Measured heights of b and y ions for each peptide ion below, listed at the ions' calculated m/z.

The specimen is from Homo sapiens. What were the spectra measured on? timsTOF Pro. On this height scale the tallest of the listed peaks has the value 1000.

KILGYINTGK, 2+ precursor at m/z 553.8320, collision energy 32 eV
305.1819, 458 = y3
355.2704, 172 = b3
412.2918, 414 = b4
419.2249, 401 = y4
532.3090, 414 = y5
575.3552, 682 = b5
688.4392, 255 = b6
695.3723, 312 = y6
752.3937, 1000 = y7
802.4822, 605 = b7
865.4778, 682 = y8
903.5298, 650 = b8
960.5513, 274 = b9
978.5619, 529 = y9

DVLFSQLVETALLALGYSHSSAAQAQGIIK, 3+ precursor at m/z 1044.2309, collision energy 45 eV
215.1026, 766 = b2
328.1867, 493 = b3
475.2551, 643 = b4
562.2871, 422 = b5
629.3981, 727 = y6
690.3457, 71 = b6
759.3890, 377 = y15++
803.4298, 559 = b7
815.9310, 435 = y16++
851.4496, 468 = y17++
899.5309, 338 = y9
902.4982, 383 = b8
1000.0522, 565 = y20++
1050.5760, 416 = y21++
1073.5950, 532 = y11
1115.0973, 610 = y22++
1164.6316, 1000 = y23++
1210.6538, 526 = y12
1287.1659, 792 = b25++
1297.6859, 409 = y13
1328.7189, 65 = y26++
1517.7706, 156 = y15

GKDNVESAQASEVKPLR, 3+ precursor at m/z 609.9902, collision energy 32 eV
257.1790, 190 = y4++
288.2030, 146 = y2
301.1506, 233 = b3
306.7132, 216 = y5++
365.6719, 307 = b7++
385.2558, 469 = y3
401.1905, 239 = b8++
414.7505, 250 = y7++
415.1936, 332 = b4
450.2691, 150 = y8++
465.2198, 239 = b9++
500.7383, 230 = b10++
513.3508, 207 = y4
514.2620, 245 = b5
514.2984, 455 = y9++
544.2543, 226 = b11++
549.8170, 292 = y10++
593.3329, 533 = y11++
608.7756, 281 = b12++
612.4191, 1000 = y5
643.3046, 279 = b6
657.8542, 374 = y12++
707.3884, 317 = y13++
730.3366, 205 = b7
741.4617, 831 = y6
764.4099, 391 = y14++
801.3737, 243 = b8
821.9234, 182 = y15++
828.4938, 746 = y7
899.5309, 871 = y8
929.4323, 51 = b9
1000.4694, 290 = b10
1027.5895, 400 = y9
1087.5015, 95 = b11
1098.6266, 87 = y10
1185.6586, 214 = y11
1216.5441, 156 = b12
1314.7012, 194 = y12
1315.6124, 85 = b13

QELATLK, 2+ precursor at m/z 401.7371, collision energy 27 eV
260.1969, 730 = y2
361.2445, 57 = y3
432.2816, 488 = y4
545.3657, 1000 = y5
656.3614, 166 = b6
674.4083, 204 = y6

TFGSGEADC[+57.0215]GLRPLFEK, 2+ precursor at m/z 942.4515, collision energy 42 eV
633.3607, 1000 = y5
650.2780, 524 = b7
765.3050, 714 = b8
789.4617, 587 = y6
959.5673, 484 = y8
1119.5979, 389 = y9
1305.6620, 778 = y11

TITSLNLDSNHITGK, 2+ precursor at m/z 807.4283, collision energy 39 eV
215.1390, 748 = b2
305.1819, 813 = y3
418.2660, 396 = y4
516.3028, 525 = b5
555.3250, 532 = y5
630.3457, 540 = b6
669.3679, 741 = y6
756.3999, 820 = y7
871.4268, 741 = y8
945.4888, 503 = b9
1098.5538, 1000 = y10
1196.5906, 367 = b11
1298.6699, 439 = y12
1399.7175, 647 = y13

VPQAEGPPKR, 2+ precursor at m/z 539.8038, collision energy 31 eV
396.2242, 1000 = b4
497.3195, 955 = y4
554.3409, 978 = y5
683.3835, 966 = y6
754.4206, 899 = y7
882.4792, 584 = y8
979.5320, 854 = y9

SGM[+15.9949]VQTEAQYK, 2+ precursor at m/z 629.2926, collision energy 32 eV
292.0962, 795 = b3
310.1761, 697 = y2
509.2718, 644 = y4
519.2231, 818 = b5
620.2708, 591 = b6
638.3144, 750 = y5
739.3621, 1000 = y6
867.4207, 470 = y7
966.4891, 485 = y8

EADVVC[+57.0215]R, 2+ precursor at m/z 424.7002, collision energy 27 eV
335.1496, 1000 = y2
434.2180, 911 = y3
533.2864, 940 = y4
648.3134, 851 = y5
719.3505, 485 = y6

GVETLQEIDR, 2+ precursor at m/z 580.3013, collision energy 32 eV
290.1459, 797 = y2
403.2299, 940 = y3
532.2725, 774 = y4
660.3311, 910 = y5
757.3727, 519 = b7
773.4152, 1000 = y6
870.4567, 466 = b8
985.4836, 646 = b9

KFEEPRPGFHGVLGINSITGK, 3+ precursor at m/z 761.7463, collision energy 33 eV
305.1819, 541 = y3
505.2980, 547 = y5
534.2559, 440 = b4
619.3409, 736 = y6
691.3542, 843 = b12++
732.4250, 396 = y7
747.8962, 981 = b13++
789.4465, 535 = y8
875.4916, 453 = y17++
933.4865, 1000 = b17++
940.0129, 553 = y18++
990.0285, 390 = b18++
1004.5342, 365 = y19++
1058.6205, 302 = y11
1078.0684, 755 = y20++

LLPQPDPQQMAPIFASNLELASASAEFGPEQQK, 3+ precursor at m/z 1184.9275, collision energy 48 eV
403.2299, 962 = y3
452.2867, 565 = b4
629.3253, 1000 = y5
686.3468, 962 = y6
761.4192, 382 = b7
833.4152, 481 = y7
889.4778, 603 = b8
962.4578, 557 = y8
1033.4949, 298 = y9
1120.5270, 618 = y10
1148.5769, 84 = b10
1191.5641, 351 = y11
1219.6140, 885 = b11
1278.5961, 443 = y12
1349.6332, 641 = y13
1429.7509, 328 = b13

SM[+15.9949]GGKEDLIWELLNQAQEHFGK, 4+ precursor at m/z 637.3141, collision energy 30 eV
351.2027, 1000 = y3
361.1447, 485 = b7++
477.2126, 375 = b5
488.2616, 465 = y4
586.2964, 540 = y10++
606.2552, 290 = b6
631.7897, 560 = b11++
642.8384, 470 = y11++
707.3597, 630 = y12++
745.3628, 295 = y6
800.3994, 465 = y13++
801.8953, 105 = b14++
816.3999, 230 = y7
834.3662, 540 = b8
901.4431, 510 = b16++
944.4584, 570 = y8
947.4503, 755 = b9
1058.5013, 400 = y9
1133.5295, 255 = b10
1171.5854, 385 = y10